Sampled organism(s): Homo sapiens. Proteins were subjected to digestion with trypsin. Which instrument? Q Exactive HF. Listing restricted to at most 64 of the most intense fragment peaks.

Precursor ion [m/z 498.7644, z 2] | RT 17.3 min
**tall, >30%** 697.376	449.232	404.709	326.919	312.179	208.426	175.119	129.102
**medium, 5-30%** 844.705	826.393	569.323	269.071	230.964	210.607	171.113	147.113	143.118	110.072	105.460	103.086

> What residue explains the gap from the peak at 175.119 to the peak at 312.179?
Difference 137.060, in line with histidine (H) (residue mass 137.059).

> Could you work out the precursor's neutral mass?
Neutral mass = 2 × (m/z − 1.00728) = 995.514 Da.

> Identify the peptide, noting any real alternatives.
VAEQKEHR
Certainty: 99%
Next best: nothing close

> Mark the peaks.
y1: 175.119
y5: 697.376
y6-H2O 2+: 404.709
y2: 312.179
y7 2+: 449.232
b2: 171.113
immonium H: 110.072
a2: 143.118
y4: 569.323

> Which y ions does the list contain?
y1, y2, y4, y5 and y7.

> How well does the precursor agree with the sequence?
The calculated value is m/z 498.7647, and the resulting error is -0.6 ppm.

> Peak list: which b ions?
b2.